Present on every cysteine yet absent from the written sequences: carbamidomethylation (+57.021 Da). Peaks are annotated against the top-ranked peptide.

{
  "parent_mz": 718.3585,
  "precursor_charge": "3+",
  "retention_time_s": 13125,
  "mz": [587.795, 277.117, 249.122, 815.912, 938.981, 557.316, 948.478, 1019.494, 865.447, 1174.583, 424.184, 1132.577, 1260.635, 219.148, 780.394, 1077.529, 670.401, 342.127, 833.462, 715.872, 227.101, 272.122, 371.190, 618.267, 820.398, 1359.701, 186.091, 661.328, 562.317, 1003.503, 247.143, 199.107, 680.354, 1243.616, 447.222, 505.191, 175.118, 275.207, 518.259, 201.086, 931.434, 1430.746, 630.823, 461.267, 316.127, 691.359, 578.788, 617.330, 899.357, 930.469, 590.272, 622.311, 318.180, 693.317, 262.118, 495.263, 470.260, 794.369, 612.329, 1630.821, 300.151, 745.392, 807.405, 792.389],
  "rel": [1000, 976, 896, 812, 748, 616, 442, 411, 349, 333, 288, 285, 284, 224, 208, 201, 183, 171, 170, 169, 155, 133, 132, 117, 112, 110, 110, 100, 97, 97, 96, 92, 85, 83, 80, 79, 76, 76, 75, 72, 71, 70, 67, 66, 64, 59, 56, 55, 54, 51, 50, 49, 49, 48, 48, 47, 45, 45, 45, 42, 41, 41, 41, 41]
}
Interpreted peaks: [(275.207, "y(2)+"), (461.267, "y(4)+"), (562.317, "y(5)+"), (691.359, "y(6)+"), (820.398, "y(7)+"), (1019.494, "y(9)+"), (1132.577, "y(10)+"), (1260.635, "y(11)+"), (630.823, "y(11)++"), (1359.701, "y(12)+"), (680.354, "y(12)++"), (1430.746, "y(13)+"), (715.872, "y(13)++"), (780.394, "y(14)++"), (1630.821, "y(15)+"), (815.912, "y(15)++"), (865.447, "y(16)++"), (938.981, "y(17)++"), (1003.503, "y(18)++"), (277.117, "b(2)+"), (424.184, "b(3)+"), (794.369, "b(7)+"), (931.434, "y(8)-NH3+"), (1243.616, "y(11)-NH3+"), (622.311, "y(11)-NH3++"), (807.405, "y(15)-NH3++"), (930.469, "y(17)-NH3++"), (249.122, "a(2)+"), (201.086, "AE internal"), (219.148, "FV-CO internal"), (247.143, "FV internal"), (272.122, "AEA internal"), (300.151, "VAE internal"), (318.180, "FVA internal"), (371.190, "VAEA internal"), (447.222, "EFVA internal")]
Top candidate: FEFVAEAVQLAQEETGEKK
Reliability: 0.99
Calculated monoisotopic mass: 2152.0688 Da; Precursor mass error: -7.0 ppm; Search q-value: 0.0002; Neutral mass: 2152.054 Da

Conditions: Digestion protease: trypsin. The instrument was Q Exactive, and the fragmentation method was HCD.